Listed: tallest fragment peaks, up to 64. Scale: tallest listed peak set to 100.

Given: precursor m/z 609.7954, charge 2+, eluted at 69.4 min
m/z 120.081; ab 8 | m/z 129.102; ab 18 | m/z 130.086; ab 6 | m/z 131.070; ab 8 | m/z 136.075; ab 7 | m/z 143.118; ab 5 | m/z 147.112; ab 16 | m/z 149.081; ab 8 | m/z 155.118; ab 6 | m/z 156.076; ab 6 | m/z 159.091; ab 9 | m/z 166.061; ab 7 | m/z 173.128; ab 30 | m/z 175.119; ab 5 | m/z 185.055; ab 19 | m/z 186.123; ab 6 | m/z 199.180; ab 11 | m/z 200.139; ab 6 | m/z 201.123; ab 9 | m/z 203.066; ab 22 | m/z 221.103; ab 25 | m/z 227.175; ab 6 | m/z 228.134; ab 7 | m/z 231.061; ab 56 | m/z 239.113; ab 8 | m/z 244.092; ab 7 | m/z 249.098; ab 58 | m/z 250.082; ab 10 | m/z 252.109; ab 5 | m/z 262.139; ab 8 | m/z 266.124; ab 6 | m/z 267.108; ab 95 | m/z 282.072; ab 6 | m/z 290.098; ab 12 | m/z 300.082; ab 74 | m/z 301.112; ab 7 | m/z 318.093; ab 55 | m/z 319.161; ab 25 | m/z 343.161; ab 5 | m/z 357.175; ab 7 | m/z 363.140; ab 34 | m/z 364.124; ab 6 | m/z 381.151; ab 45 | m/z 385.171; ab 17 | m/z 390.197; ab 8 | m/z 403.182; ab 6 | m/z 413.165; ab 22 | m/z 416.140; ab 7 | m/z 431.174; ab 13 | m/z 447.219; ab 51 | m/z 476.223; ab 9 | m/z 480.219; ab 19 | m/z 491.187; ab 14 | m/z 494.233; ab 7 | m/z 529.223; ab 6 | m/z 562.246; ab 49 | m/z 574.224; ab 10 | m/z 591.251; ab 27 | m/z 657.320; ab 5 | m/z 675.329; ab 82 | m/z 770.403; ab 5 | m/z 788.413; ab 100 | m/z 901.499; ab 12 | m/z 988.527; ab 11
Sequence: DDSIILDGAGDK
Probability: 0.99
Mods: none
Monoisotopic mass: 1217.5776 Da
Mass error: -1.1 ppm
Share of listed intensity explained: 58%
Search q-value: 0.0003
Observed mass: 1217.576 Da
Assignments: 788.413 -> y8; 675.329 -> y7; 300.082 -> b3-H2O; 231.061 -> b2; 318.093 -> b3; 447.219 -> y5; 562.246 -> y6; 173.128 -> int SI-CO; 319.161 -> y3; 413.165 -> b4-H2O; 203.066 -> a2; 129.102 -> y1-H2O; 147.112 -> y1; 431.174 -> b4; 901.499 -> y9; 290.098 -> a3; 199.180 -> int II-CO; 988.527 -> y10; 201.123 -> int SI; 390.197 -> y4; 262.139 -> y2; 244.092 -> int DGA; 357.175 -> int LDGA; 301.112 -> int DGAG; 403.182 -> a4; 227.175 -> int II; 130.086 -> y1-NH3; 770.403 -> y8-H2O; 657.320 -> y7-H2O

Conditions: The sample was taken from Marchantia polymorpha. Protease: trypsin. Data were collected with HCD fragmentation on Orbitrap Exploris 480.